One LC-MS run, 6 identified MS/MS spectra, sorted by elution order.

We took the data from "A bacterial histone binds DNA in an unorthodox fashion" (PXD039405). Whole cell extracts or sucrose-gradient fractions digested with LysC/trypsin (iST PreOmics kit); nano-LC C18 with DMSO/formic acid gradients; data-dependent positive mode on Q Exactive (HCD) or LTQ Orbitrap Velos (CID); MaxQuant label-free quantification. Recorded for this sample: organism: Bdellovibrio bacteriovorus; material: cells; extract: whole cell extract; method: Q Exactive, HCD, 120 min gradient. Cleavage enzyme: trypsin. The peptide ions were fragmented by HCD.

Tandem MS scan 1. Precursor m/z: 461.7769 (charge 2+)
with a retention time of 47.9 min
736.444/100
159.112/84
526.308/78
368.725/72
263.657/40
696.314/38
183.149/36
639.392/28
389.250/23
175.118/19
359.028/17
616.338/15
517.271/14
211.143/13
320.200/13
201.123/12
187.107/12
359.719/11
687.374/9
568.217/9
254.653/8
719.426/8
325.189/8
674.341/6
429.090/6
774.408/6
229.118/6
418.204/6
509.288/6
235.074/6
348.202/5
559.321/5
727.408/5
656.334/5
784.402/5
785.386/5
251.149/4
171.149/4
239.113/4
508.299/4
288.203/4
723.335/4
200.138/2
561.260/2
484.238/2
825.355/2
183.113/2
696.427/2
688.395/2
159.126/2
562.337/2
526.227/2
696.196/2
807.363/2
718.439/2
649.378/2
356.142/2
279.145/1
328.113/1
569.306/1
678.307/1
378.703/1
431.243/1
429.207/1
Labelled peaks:
* 159.11 = a2
* 175.12 = y1
* 183.15 = int(PL-28)
* 187.11 = b2
* 211.14 = int(PL)
* 239.11 = int(HT)
* 251.15 = int(LH)
* 254.65 = y4-18^2
* 263.66 = y4^2
* 288.20 = y2
* 320.20 = y5^2
* 348.20 = int(PLH)
* 359.72 = y6-18^2
* 368.73 = y6^2
* 389.25 = y3
* 508.30 = y4-18
* 526.31 = y4
* 562.34 = int(PLHTL)
* 639.39 = y5
* 718.44 = y6-18
* 736.44 = y6
Candidate: SVPLHTLR
Confidence: very high, 99%
Modifications: none
Molecular formula: C41H71N13O11
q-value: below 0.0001
Neutral mass: 921.539 Da
Likely interfering peptide: M(+15.99)SAGVGVER (2+), giving b2 235.07, y5 559.32, y6 616.34, y7 687.37, y8 774.41

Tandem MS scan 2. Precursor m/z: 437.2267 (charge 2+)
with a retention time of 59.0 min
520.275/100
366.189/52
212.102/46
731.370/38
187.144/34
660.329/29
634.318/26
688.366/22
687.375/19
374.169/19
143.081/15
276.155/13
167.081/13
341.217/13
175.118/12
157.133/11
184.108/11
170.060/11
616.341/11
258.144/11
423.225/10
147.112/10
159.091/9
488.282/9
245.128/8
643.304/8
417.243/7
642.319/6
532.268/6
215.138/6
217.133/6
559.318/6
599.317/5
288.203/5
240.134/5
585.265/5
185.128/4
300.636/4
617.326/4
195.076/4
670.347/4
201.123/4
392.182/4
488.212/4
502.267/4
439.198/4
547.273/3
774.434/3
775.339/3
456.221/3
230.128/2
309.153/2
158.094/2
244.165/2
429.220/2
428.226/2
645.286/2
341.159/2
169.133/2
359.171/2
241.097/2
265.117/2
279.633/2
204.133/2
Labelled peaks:
* 143.08 = b2
* 147.11 = y1
* 184.11 = int(PN-28)
* 212.10 = int(PN)
* 217.13 = int(PF-28)
* 240.13 = b3
* 245.13 = int(PF)
* 258.14 = y2-18
* 276.16 = y2
* 309.15 = int(PNP)
* 359.17 = int(NPF)
* 366.19 = y6^2
* 374.17 = int(PFE)
* 423.23 = y3
* 456.22 = int(PNPF)
* 488.21 = int(NPFE)
* 502.27 = y4-18
* 520.28 = y4
* 585.27 = int(PNPFE)
* 634.32 = y5
* 731.37 = y6
Candidate: AAPNPFEK
Confidence: very high, 99%
Modifications: none
Molecular formula: C40H60N10O12
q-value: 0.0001
Neutral mass: 872.439 Da

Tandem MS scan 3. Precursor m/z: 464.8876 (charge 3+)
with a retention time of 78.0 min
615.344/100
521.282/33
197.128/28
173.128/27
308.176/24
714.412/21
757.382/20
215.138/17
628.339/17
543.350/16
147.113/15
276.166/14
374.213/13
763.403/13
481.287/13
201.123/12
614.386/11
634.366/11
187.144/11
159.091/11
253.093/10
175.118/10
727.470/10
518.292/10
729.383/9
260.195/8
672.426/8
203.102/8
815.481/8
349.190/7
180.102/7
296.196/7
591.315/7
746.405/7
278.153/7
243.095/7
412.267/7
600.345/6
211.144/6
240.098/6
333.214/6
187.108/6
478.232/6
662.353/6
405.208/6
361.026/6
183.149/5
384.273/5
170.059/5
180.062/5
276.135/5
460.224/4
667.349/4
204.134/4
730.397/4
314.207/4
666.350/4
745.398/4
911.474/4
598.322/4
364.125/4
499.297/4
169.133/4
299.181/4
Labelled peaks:
* 147.11 = y1
* 203.10 = a2
* 278.15 = y2
* 349.19 = y3
* 460.22 = y4-18
* 478.23 = y4
* 591.32 = y5
* 662.35 = y6
* 763.40 = y7
Candidate: TEDHFTALEAMK
Confidence: high, 90%
Modifications: none
Molecular formula: C60H93N15O21S
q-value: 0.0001
Neutral mass: 1391.641 Da
Likely interfering peptide: LTVPLETR (2+), giving y1 175.12, b2 215.14, y2 276.17, b3 314.21, y3 405.21, y4 518.29, y5 615.34, y6 714.41

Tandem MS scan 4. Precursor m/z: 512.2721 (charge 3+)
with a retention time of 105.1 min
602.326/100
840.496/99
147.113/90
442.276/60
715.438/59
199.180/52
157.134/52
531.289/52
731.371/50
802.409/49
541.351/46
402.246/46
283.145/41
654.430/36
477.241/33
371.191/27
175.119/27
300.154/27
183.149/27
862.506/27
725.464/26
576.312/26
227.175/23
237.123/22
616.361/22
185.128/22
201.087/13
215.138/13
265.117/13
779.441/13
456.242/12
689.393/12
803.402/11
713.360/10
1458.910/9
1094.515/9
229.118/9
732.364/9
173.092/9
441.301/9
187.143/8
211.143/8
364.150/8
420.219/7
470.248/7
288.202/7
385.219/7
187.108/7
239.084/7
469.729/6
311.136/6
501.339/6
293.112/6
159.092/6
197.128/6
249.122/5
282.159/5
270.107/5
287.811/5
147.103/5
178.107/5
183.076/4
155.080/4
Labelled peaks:
* 175.12 = y1
* 199.18 = a2
* 227.18 = b2
* 288.20 = y2
* 364.15 = int(YEA)
* 385.22 = y3-17
* 402.25 = y3
* 441.30 = b4
* 531.29 = y4
* 602.33 = y5
* 713.36 = y6-18
* 731.37 = y6
* 802.41 = y7
* 1094.52 = y9
Candidate: LILTYEAEAENIR
Confidence: high, 90%
Modifications: none
Molecular formula: C68H111N17O23
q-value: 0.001
Neutral mass: 1533.794 Da

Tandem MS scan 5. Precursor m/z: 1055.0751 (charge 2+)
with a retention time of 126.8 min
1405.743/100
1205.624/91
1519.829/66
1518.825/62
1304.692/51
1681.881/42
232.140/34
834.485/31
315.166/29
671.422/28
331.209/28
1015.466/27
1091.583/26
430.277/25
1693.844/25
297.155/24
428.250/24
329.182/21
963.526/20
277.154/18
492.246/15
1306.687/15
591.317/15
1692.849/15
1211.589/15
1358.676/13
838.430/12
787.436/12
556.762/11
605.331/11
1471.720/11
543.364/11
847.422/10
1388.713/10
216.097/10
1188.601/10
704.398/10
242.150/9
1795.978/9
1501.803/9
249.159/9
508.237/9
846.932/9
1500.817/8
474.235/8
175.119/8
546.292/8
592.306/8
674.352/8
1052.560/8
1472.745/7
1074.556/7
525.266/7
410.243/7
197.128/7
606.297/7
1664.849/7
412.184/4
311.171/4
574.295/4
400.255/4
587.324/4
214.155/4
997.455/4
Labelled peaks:
* 175.12 = y1
* 214.16 = int(QL-28)
* 216.10 = int(SQ)
* 232.14 = y2
* 242.15 = int(QL)
* 249.16 = int(LY-28)
* 277.15 = int(LY)
* 297.16 = b3-18
* 311.17 = int(SQL-18)
* 315.17 = b3
* 329.18 = int(SQL)
* 331.21 = y3
* 400.26 = a4
* 410.24 = b4-18
* 428.25 = b4
* 430.28 = y4
* 492.25 = int(SQLY)
* 543.36 = y5
* 546.29 = y10^2
* 591.32 = b5
* 671.42 = y7
* 704.40 = b6
* 787.44 = b7-18
* 834.49 = y8
* 963.53 = y9
* 1074.56 = y10-17
* 1091.58 = y10
* 1188.60 = y11-17
* 1205.62 = y11
* 1304.69 = y12
* 1388.71 = y13-17
* 1405.74 = y13
* 1500.82 = y14-18
* 1501.80 = y14-17
* 1518.83 = y14
* 1519.83 = y14 isotope
* 1664.85 = y15-17
* 1681.88 = y15
Candidate: VSQLYLTVNQEYGALVVGR
Confidence: very high, 99%
Modifications: none
Molecular formula: C95H153N25O29
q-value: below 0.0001
Neutral mass: 2108.136 Da

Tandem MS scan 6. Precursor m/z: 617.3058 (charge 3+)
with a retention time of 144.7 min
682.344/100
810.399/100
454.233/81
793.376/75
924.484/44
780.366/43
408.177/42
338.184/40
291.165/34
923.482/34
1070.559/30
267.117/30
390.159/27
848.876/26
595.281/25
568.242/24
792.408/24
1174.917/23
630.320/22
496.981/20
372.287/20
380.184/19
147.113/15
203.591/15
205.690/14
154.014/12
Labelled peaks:
* 147.11 = y1
* 267.12 = a2
* 291.17 = y3
* 454.23 = y4
* 682.34 = y6
* 780.37 = b7
* 793.38 = y7-17
* 810.40 = y7
* 923.48 = y8
* 1070.56 = y9
Candidate: M(+15.99)FSDVIAFIQDLYGSK
Confidence: high, 90%
Modifications: oxidation on M1
Molecular formula: C85H128N18O26S
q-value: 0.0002
Neutral mass: 1848.896 Da